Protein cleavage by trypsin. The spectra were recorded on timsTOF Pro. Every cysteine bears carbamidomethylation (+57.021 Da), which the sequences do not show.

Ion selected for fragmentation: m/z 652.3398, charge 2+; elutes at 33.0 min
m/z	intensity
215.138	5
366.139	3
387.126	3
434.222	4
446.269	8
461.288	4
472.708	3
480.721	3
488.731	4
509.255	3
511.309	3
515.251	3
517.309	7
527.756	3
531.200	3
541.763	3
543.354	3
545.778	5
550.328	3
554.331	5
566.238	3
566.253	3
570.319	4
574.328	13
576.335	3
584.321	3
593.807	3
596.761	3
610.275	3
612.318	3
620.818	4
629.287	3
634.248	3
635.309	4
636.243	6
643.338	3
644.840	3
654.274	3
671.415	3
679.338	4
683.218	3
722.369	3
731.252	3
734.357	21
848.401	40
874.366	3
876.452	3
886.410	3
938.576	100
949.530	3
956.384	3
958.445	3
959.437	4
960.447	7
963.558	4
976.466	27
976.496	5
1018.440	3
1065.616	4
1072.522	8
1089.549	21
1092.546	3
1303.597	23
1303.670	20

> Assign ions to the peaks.
  446.269 y4
  517.309 y5 +A
  574.328 y6 +G
  734.357 y7 +C
  848.401 y8 +N
  976.466 y9 +Q
  488.731 y9²⁺
  1089.549 y10 +I
  215.138 b2 +TL
  570.319 b5 +IQN
  958.445 y9-H2O
  959.437 y9-NH3
  1072.522 y10-NH3
  643.338 precursor-H2O²⁺
  1303.670 precursor

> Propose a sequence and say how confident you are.
TLIQNCGASAIR (0.99)

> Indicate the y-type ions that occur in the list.
y4, y5, y6, y7, y8, y9 and y10.

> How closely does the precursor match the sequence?
From the calculated m/z, 652.3430, an error of -4.9 ppm follows.

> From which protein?
T-complex protein 1 subunit gamma (LOC113059168, A0A6P6LF66, Carassius auratus), residues 449 to 460 (shared; other genes: 6).

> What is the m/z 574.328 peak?
The ion y6 accounts for m/z 574.328: the last 6 residues (GASAIR), charge 1+.